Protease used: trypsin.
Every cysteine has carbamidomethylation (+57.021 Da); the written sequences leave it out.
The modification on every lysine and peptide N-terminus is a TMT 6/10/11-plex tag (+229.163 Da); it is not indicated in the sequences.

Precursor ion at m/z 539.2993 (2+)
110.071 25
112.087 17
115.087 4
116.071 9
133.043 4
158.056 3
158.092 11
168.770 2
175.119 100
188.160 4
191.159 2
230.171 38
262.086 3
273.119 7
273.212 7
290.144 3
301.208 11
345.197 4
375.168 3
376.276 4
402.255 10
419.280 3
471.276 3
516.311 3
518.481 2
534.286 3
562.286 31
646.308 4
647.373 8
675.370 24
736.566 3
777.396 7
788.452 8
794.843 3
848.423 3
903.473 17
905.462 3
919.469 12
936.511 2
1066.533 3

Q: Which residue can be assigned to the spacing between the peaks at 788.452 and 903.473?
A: gap=115.021; residue=aspartate (D); residue mass=115.027

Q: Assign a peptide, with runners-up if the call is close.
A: ATCLLDR
ID confidence: 0.98

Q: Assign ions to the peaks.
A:
| m/z | ion |
|---|---|
| 175.12 | y1 |
| 290.14 | y2 |
| 516.31 | y4 |
| 777.40 | y6 |
| 301.21 | b1 |
| 402.26 | b2 |
| 562.29 | b3 |
| 675.37 | b4 |
| 788.45 | b5 |
| 903.47 | b6 |
| 158.09 | y1-17 |
| 273.12 | y2-17 |
| 273.21 | a1 |
| 534.29 | a3 |
| 647.37 | a4 |
| 262.09 | int. TC |
| 375.17 | int. TCL |
| 112.09 | immonium R-17 |
| 133.04 | immonium C(cam) |
| 230.17 | intact tag |

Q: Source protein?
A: Serine/threonine-protein kinase Nek6 (NEK6, Q9HC98), residues 62 to 68.

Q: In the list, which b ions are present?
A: b1, b2, b3, b4, b5 and b6.

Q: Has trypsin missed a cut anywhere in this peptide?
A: There are none.

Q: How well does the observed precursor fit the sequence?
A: -1.0 ppm, based on a calculated m/z of 539.2998.